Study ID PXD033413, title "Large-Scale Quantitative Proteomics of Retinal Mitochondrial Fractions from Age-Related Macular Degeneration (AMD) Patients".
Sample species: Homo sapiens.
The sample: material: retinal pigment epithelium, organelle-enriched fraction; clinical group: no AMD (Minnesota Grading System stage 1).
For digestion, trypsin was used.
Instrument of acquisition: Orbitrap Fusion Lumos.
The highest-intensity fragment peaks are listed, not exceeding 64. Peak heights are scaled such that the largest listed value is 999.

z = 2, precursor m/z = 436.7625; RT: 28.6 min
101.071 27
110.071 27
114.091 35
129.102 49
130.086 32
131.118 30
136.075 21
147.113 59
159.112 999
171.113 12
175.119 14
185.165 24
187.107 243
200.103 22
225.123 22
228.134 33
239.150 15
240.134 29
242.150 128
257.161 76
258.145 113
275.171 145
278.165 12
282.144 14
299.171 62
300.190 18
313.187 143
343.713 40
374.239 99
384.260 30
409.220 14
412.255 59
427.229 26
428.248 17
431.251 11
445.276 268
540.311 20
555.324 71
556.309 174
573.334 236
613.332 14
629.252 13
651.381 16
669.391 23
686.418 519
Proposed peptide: SVIQAVQK
Chance of being right: 95%
Other contenders: SVLQAVQK (confidence 5%)
Modified residues: none
Molecular formula: C38H69N11O12
Error: -2.6 ppm
Share of listed intensity explained: 89%
Cleavages seen: 6 of 7
Precursor neutral mass: 871.510 Da
Order not shown by the fragments: S1-V2
Annotated peaks (first sequence):
  101.07 imm. Q
  129.10 y1-H2O
  130.09 y1-NH3
  147.11 y1
  159.11 a2
  171.11 int(AV)
  187.11 b2
  200.10 int(QA)
  228.13 int(VQ)
  242.15 int(IQ)
  257.16 y2-H2O
  258.15 y2-NH3
  275.17 y2
  299.17 int(QAV)
  300.19 b3
  313.19 int(IQA)
  343.71 y6 2+
  374.24 y3
  412.26 int(VIQA)
  427.23 int(QAVQ)
  428.25 b4
  445.28 y4
  556.31 y5-NH3
  573.33 y5
  669.39 y6-NH3
  686.42 y6